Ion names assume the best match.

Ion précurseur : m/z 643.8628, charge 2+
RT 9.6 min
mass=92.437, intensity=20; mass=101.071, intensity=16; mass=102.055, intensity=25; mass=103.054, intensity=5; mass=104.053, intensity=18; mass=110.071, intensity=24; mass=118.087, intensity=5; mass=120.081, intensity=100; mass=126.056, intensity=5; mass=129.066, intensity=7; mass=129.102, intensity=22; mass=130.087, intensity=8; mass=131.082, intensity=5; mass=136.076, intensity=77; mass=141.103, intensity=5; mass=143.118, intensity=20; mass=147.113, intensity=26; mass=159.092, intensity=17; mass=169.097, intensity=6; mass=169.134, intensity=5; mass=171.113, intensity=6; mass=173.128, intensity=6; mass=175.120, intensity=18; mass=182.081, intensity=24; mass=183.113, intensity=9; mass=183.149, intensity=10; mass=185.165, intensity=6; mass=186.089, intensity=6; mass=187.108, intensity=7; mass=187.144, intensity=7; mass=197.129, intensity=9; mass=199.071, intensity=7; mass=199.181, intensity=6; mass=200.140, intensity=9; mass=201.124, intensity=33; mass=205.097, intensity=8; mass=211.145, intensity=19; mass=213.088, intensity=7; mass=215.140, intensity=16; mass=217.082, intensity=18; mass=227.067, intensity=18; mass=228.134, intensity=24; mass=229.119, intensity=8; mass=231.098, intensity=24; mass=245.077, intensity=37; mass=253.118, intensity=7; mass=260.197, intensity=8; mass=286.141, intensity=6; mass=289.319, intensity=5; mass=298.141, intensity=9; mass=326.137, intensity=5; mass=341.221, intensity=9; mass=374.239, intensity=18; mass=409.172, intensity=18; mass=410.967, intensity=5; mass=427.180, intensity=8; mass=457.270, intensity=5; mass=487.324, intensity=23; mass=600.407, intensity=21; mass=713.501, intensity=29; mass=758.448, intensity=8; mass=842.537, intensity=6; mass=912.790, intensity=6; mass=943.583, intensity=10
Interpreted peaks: 102.055 = a1, 129.102 = y1-H2O, 130.087 = y1-NH3, 147.113 = y1, 217.082 = a2, 227.067 = b2-H2O, 245.077 = b2, 260.197 = y2, 326.137 = b3-H2O, 341.221 = int ILN, 374.239 = y3, 427.180 = b4-H2O, 487.324 = y4, 600.407 = y5, 842.537 = y7, 943.583 = y8
Top candidate: EDVTELILNIK, 0.99
PTMs: none | Elemental formula: C57H99N13O20 | Intensity explained: 27% | Bonds covered: 8 of 10 | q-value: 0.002

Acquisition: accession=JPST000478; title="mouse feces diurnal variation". Experimental condition: organism: Mus musculus; material: feces. enzyme=trypsin. Instrument of acquisition: Q Exactive.